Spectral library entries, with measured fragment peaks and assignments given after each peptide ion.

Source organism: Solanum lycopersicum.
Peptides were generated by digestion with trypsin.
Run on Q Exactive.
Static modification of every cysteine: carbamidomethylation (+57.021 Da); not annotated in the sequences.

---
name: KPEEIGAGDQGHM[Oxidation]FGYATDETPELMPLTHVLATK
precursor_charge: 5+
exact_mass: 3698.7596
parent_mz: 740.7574
mz: [110.071, 120.081, 129.102, 136.076, 147.113, 155.082, 199.107, 215.139, 217.082, 226.155, 227.102, 245.076, 248.162, 299.062, 337.186, 340.187, 346.125, 356.145, 432.284, 443.233, 471.227, 483.943, 484.279, 490.300, 531.353, 548.319, 555.825, 661.407, 667.882, 668.405, 668.625, 683.810, 725.412, 732.442, 754.354, 757.340, 769.456, 775.936, 776.439, 785.853, 786.353, 835.385, 853.384, 858.386, 867.380, 870.908, 889.403, 897.431, 897.965, 898.450, 902.903, 944.423, 945.412, 953.924, 979.450, 979.594, 1002.441, 1010.941, 1075.458, 1082.495, 1110.637, 1126.483, 1219.574, 1223.720]
I: [44, 141, 168, 261, 83, 46, 250, 44, 157, 90, 595, 160, 47, 114, 41, 505, 113, 48, 42, 113, 107, 400, 401, 396, 48, 48, 105, 40, 49, 97, 39, 130, 657, 40, 49, 121, 126, 80, 110, 279, 296, 47, 200, 39, 456, 103, 46, 182, 46, 44, 289, 115, 71, 81, 41, 999, 136, 226, 155, 40, 196, 40, 39, 97]
label: ["H immonium", "F immonium", "y1-H2O", "Y immonium", "y1", null, "TP internal", "LT internal", "TD internal", "b2", "PE internal", "DE internal", "y2", null, "b3-H2O", "PEL internal", "TDE internal", "PEE internal", "y4", "MPLT internal", "PELM internal", "y13+++", "y13+++ 13C", "y9++", "y5", "PLTHV internal", "y10++", "PLTHVL internal", "y12-H2O++", "y6", null, "b13++", "y13++", null, null, "b14++", "y7", "y14++", "y14++ 13C", "b15++", "b15++ 13C", null, null, "b16-H2O++", "b16++", null, null, "b9", "y16++", null, "b17++", "b18-H2O++", null, null, null, "y9", null, "b19++", "b20++", null, "y10", null, "b12", "y11"]
Estimated probability: 0.99

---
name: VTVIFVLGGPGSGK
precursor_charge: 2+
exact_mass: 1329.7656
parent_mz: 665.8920
mz: [120.081, 127.087, 129.102, 136.076, 147.113, 159.076, 173.129, 175.119, 183.113, 183.149, 185.165, 201.123, 204.135, 211.145, 213.089, 213.160, 219.150, 226.023, 233.165, 237.160, 247.144, 261.159, 282.181, 288.203, 291.168, 296.196, 300.191, 314.208, 325.185, 330.182, 356.157, 360.230, 385.281, 410.277, 413.276, 429.249, 438.273, 443.266, 445.241, 459.298, 461.275, 471.262, 502.260, 528.324, 542.334, 559.284, 559.371, 654.361, 659.310, 672.368, 681.312, 771.438, 780.389, 893.470, 918.505, 941.509, 1007.520, 1031.594, 1120.599, 1130.655, 1217.667]
I: [431, 33, 175, 66, 36, 34, 231, 139, 431, 181, 197, 403, 71, 54, 33, 143, 47, 48, 57, 66, 141, 115, 946, 235, 117, 48, 208, 145, 107, 48, 50, 161, 68, 36, 68, 55, 37, 71, 495, 43, 36, 39, 446, 56, 128, 964, 37, 51, 38, 759, 93, 495, 168, 55, 999, 127, 169, 455, 59, 155, 65]
label: ["F immonium", null, "y1-H2O", null, "y1", null, "a2", null, "b2-H2O", null, "VI-CO internal", "b2", "y2", null, null, "VI internal", "FV-CO internal", null, "IF-CO internal", null, "FV internal", "IF internal", "b3-H2O", null, "y3", "TVI-H2O internal", "b3", "TVI internal", "LGGP internal", "y4-H2O", null, "VIF internal", "a4", null, "b4", null, null, null, "y5", "VIFV internal", "TVIF internal", null, "y6", null, "b5-H2O", "y7", null, "y8-H2O", null, "y8", null, "y9", null, null, "y10", null, null, "y11", null, "y12", null]
Estimated probability: 0.99

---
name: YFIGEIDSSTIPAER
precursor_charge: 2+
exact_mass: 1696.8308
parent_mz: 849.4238
mz: [120.081, 129.103, 136.076, 147.113, 171.113, 175.119, 187.071, 197.129, 227.103, 233.165, 234.146, 240.135, 261.160, 283.144, 298.141, 300.156, 304.163, 311.139, 316.150, 318.181, 334.177, 350.134, 356.145, 367.166, 373.136, 375.197, 379.203, 385.246, 402.204, 413.241, 415.184, 424.222, 447.224, 455.224, 469.211, 472.251, 475.220, 481.244, 494.299, 497.205, 503.214, 528.267, 582.290, 585.338, 588.304, 610.287, 616.296, 678.353, 686.383, 767.357, 773.413, 840.917, 860.447, 957.463, 975.474, 1077.502, 1088.559, 1095.501, 1199.582, 1217.600, 1256.614, 1257.613, 1274.623, 1387.710]
I: [300, 85, 527, 19, 79, 210, 56, 23, 43, 121, 44, 18, 55, 999, 48, 261, 44, 804, 17, 21, 17, 69, 68, 22, 18, 38, 22, 19, 17, 20, 48, 66, 60, 139, 21, 941, 17, 41, 20, 72, 49, 40, 68, 92, 42, 71, 19, 22, 164, 21, 199, 39, 619, 47, 829, 19, 584, 20, 17, 162, 45, 49, 962, 327]
label: ["F immonium", null, "Y immonium", null, "IG internal", "y1", "GE internal", null, null, "FI-CO internal", null, null, "FI internal", "a2", "PAE internal", "IGE internal", "y2", "b2", "IDS internal", "FIG internal", null, null, null, null, null, "y3", null, null, null, "IGEI internal", "GEID internal", "b3", "FIGE internal", "y4-NH3", null, "y4", null, "b4", null, null, null, null, "a5", "y5", null, "b5", null, null, "y6", null, "y7", "precursor-NH3++", "y8", "y9-H2O", "y9", null, "y10", "b10-H2O", "y11-H2O", "y11", "y12-H2O", "y12-H2O 13C", "y12", "y13"]
Estimated probability: 0.99

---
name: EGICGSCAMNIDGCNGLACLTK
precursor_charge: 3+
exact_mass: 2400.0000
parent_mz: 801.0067
mz: [110.071, 120.081, 127.086, 129.102, 130.086, 133.043, 136.075, 147.113, 175.118, 183.113, 186.124, 187.071, 200.102, 200.139, 201.123, 209.140, 214.118, 225.734, 228.134, 237.134, 246.090, 248.161, 254.150, 300.154, 351.168, 361.245, 452.232, 465.126, 504.249, 521.280, 548.286, 558.258, 558.750, 586.225, 592.313, 614.798, 617.339, 705.391, 745.398, 762.415, 817.292, 835.308, 853.922, 876.464, 878.459, 891.452, 966.341, 973.500, 1017.509, 1017.992, 1036.505, 1076.491, 1080.386, 1083.028, 1089.548, 1093.513, 1102.550, 1132.562, 1173.585, 1175.617, 1190.557, 1191.514, 1208.544, 1303.659]
I: [497, 259, 82, 360, 125, 477, 359, 351, 159, 108, 132, 127, 83, 159, 144, 602, 114, 87, 286, 394, 113, 383, 85, 91, 86, 333, 89, 83, 336, 481, 102, 89, 82, 86, 815, 334, 111, 96, 336, 625, 269, 689, 94, 584, 91, 397, 108, 140, 102, 123, 121, 94, 114, 999, 97, 705, 310, 265, 140, 104, 97, 157, 853, 121]
label: [null, null, null, "y1-H2O", "y1-NH3", "C(cam) immonium", null, "y1", null, null, null, "b2", null, "NI-CO internal", null, null, null, null, "NI internal", null, "MN internal", "y2", null, "b3", null, "y3", null, null, "y4-NH3", "y4", null, null, null, "b6-H2O", "y5", null, null, "y6", "y7-NH3", "y7", "b8-H2O", "b8", null, "y8", null, null, "b9", null, null, null, "y9", "y10-NH3", "b10", null, null, "y10", null, null, null, null, null, "y11-NH3", "y11", null]
Estimated probability: 0.99